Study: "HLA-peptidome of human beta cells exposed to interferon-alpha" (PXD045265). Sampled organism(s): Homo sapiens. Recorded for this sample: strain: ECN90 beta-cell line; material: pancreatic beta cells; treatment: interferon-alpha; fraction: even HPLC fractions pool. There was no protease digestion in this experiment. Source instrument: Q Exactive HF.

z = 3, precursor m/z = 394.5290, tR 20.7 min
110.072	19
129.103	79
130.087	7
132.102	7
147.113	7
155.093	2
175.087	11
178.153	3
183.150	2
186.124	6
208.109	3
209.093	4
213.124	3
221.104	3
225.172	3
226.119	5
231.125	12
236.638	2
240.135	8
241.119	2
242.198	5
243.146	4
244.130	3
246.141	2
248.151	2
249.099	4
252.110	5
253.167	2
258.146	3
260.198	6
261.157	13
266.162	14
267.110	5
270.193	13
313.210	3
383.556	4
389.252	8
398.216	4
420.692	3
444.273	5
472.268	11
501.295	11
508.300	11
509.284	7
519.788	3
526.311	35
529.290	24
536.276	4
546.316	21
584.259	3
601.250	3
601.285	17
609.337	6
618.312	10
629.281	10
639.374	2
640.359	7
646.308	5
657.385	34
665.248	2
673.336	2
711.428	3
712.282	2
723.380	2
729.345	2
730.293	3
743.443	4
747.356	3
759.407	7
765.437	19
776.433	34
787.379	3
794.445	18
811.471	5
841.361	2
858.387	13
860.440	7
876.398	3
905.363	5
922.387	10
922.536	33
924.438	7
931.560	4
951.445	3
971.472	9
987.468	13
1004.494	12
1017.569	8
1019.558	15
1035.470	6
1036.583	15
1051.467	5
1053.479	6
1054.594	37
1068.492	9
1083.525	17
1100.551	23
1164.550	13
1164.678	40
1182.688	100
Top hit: KEHNHM(+15.99)EKL 90%
Mods: oxidation on M6
Precursor error: -0.6 ppm
Bond coverage: 7 of 8
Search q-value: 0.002
Source protein: Acetoacetyl-CoA synthetase (AACS, Q86V21)
Observed mass: 1180.565 Da
Peaks accounted for: imm H = 110.07, y1+ = 132.10, b2-H2O+ = 240.14, b2-NH3+ = 241.12, b2+ = 258.15, y2+ = 260.20, y4+ = 536.28, y5-CH4SO+ = 609.34, a5+ = 618.31, b5-NH3+ = 629.28, b5+ = 646.31, y5+ = 673.34, y6-CH4SO+ = 723.38, b6-CH4SO+ = 729.35, y6+ = 787.38, b7-CH4SO+ = 858.39, y7-CH4SO+ = 860.44, b7-NH3+ = 905.36, b7+ = 922.39, y7+ = 924.44, y8-H2O+ = 1035.47, y8+ = 1053.48